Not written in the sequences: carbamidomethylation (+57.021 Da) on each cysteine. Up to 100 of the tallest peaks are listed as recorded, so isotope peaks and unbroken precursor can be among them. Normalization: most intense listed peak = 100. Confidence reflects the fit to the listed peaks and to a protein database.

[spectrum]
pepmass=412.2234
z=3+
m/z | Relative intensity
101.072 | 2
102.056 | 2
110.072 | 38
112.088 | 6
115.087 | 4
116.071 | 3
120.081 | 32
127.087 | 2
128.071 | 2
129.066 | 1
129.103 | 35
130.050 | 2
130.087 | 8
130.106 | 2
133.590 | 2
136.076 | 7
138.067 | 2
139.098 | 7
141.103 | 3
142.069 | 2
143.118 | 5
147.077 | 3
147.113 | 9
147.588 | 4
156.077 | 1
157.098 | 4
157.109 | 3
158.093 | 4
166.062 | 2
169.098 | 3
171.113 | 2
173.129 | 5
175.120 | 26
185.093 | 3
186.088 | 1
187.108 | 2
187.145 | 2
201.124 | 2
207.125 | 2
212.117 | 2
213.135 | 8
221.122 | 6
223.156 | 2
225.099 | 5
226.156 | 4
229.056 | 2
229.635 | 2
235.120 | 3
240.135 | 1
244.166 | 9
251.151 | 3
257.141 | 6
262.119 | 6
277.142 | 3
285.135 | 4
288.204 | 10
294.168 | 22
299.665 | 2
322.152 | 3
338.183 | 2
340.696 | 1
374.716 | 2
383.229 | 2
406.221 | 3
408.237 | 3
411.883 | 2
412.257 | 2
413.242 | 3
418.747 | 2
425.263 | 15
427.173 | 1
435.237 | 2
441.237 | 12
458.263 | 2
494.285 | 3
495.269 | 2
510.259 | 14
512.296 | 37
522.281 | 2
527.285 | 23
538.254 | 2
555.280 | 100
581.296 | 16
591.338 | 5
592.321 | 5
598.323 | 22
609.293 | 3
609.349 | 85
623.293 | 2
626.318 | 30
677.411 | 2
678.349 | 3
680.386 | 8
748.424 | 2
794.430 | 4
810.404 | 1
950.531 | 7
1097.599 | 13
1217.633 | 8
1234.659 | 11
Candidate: RHFNAPSHIR - 99%
Elemental formula: C54H83N21O13
Precursor mass error: +0.4 ppm
Matched intensity: 72%
Backbone bonds with an ion: 8 of 9
Order not fixed by the main ion series: R1-H2
Fragment annotation: 110.072 immonium H, 112.088 immonium R-NH3, 120.081 immonium F, 141.103 int AP-CO, 147.588 b2 2+, 157.098 int PS-CO, 157.109 y1-H2O, 158.093 y1-NH3, 169.098 int AP, 175.120 y1, 185.093 int PS, 186.088 int NA, 212.117 b3-H2O 2+, 213.135 y3 2+, 221.122 b3 2+, 223.156 int HI-CO, 225.099 int SH, 251.151 int HI, 257.141 int HF-CO, 262.119 int FN, 277.142 b2-NH3, 285.135 int HF, 288.204 y2, 294.168 b2, 322.152 int PSH, 338.183 int SHI, 340.696 y6 2+, 406.221 prec-H2O 3+, 408.237 y3-NH3, 425.263 y3, 435.237 int PSHI, 441.237 b3, 494.285 y4-H2O, 495.269 y4-NH3, 512.296 y4, 527.285 a4, 538.254 b4-NH3, 555.280 b4, 591.338 y5-H2O, 592.321 y5-NH3, 598.323 a5, 609.293 b5-NH3, 609.349 y5, 626.318 b5, 680.386 y6, 794.430 y7, 810.404 b7, 1234.659 prec

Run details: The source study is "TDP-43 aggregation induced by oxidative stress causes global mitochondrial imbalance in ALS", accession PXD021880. Derived from Mus musculus. The proteins underwent trypsin digestion. The data come from Q Exactive HF. Fragment m/z values are singly charged equivalents where a charge could be assigned, and as recorded otherwise.